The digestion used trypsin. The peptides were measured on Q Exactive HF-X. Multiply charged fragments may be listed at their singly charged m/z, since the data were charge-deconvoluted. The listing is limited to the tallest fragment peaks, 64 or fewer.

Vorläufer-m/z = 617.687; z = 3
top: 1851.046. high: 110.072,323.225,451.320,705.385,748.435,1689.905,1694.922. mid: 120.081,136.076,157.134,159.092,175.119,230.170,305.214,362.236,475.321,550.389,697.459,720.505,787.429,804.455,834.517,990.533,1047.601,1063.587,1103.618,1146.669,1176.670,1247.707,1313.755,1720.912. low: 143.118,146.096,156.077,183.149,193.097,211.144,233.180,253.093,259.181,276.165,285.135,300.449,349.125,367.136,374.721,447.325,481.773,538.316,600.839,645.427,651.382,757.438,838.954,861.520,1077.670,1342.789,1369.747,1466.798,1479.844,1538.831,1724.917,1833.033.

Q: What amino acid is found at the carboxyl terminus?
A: Arginine, symbol R.

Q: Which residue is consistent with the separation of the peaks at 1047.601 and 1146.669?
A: Subtraction gives 99.068, which matches the residue mass of valine (V) (99.068).

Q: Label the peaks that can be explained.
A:
| m/z | ion |
|---|---|
| 175.119 | y(1) |
| 651.382 | y(5) |
| 748.435 | y(6) |
| 374.721 | y(6)²⁺ |
| 861.520 | y(7) |
| 1047.601 | y(8) |
| 1146.669 | y(9) |
| 705.385 | b(3) |
| 804.455 | b(4) |
| 990.533 | b(5) |
| 1103.618 | b(6) |
| 600.839 | b(7)²⁺ |
| 1313.755 | b(8) |
| 757.438 | b(10)²⁺ |
| 787.429 | b(4)-NH3 |
| 1851.046 | parent |
| 136.076 | immonium Y |
| 159.092 | immonium W |
| 305.214 | intact tag |

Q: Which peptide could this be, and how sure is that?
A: (tmtpro)-REDVWLPLISYR (0.99)